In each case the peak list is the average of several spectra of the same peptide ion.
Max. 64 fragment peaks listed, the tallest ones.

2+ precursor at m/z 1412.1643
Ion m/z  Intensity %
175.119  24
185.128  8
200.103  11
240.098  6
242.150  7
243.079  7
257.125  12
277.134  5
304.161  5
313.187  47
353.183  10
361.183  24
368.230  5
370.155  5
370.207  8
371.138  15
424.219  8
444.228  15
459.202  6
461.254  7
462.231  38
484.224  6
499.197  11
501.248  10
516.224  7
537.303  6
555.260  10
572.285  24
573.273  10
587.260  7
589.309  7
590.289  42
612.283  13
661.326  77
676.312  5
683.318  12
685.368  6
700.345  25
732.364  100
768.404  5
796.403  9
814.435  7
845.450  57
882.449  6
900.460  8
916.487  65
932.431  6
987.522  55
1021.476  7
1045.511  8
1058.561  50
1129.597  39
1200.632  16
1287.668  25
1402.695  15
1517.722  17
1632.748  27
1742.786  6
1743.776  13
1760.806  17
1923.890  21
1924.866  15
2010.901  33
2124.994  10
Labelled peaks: {"y1": 175.119, "b2": 185.128, "internal-AQ": 200.103, "internal-QL": 242.150, "internal-QQ": 257.125, "y2": 304.161, "b3": 313.187, "y3": 361.183, "internal-QQL": 370.207, "b4": 444.228, "internal-AQMQ": 459.202, "y4": 462.231, "internal-MQQL": 501.248, "internal-QMQQ": 516.224, "b5-NH3": 555.260, "b5": 572.285, "y5": 590.289, "y6": 661.326, "b6-NH3": 683.318, "b6": 700.345, "y7": 732.364, "b7-NH3": 796.403, "y8": 845.450, "b8-H2O": 882.449, "b8": 900.460, "y9": 916.487, "y10": 987.522, "b9-H2O": 1045.511, "y11": 1058.561, "y12": 1129.597, "y13": 1200.632, "y14": 1287.668, "y15": 1402.695, "y16": 1517.722, "y17": 1632.748, "y18-H2O": 1742.786, "y18-NH3": 1743.776, "y18": 1760.806, "y20": 2010.901}
Candidates, best first:
1. LAQMQQLSYQDDDSAAAAALAAQTGER [0.99]
Elemental formula: C116H187N35O45S; Calculated monoisotopic mass: 2822.3141 Da; Explained intensity: 82%; Cleavages seen: 25 of 26; Residues whose order the peaks leave open: L1-A2

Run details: Derived from Escherichia coli. Fragmentation method: HCD.